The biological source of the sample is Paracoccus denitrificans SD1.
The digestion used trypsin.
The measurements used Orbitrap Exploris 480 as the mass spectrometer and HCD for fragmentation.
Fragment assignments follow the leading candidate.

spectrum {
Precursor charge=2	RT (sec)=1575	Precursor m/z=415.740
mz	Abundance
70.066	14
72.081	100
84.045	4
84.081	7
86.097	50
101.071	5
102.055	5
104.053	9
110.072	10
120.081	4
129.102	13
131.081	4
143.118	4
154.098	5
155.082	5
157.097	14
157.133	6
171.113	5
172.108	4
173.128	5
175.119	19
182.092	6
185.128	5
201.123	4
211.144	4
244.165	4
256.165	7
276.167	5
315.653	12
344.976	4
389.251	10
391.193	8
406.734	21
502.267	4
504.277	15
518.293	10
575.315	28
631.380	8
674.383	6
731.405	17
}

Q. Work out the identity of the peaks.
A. 175.119 is y1, 391.193 is y3, 504.277 is y4, 575.315 is y5, 674.383 is y6, 731.405 is y7, 157.097 is b2, 256.165 is b3, 129.102 is a2, 406.734 is p-H2O++, 143.118 is int. VA-CO, 157.133 is int. AL-CO, 171.113 is int. VA, 185.128 is int. AL, 72.081 is immonium V, 86.097 is immonium L/I

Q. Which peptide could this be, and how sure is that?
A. VGVALTDR (prob. 0.99)

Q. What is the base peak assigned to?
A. At m/z 72.081: immonium V, corresponding to the immonium ion of valine.

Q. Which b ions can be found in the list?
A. b2 and b3.

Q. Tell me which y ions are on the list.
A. y1, y3, y4, y5, y6 and y7.

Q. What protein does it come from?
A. Dihydrolipoyl dehydrogenase (Pden_0551, A1AZG9), residues 283 to 290.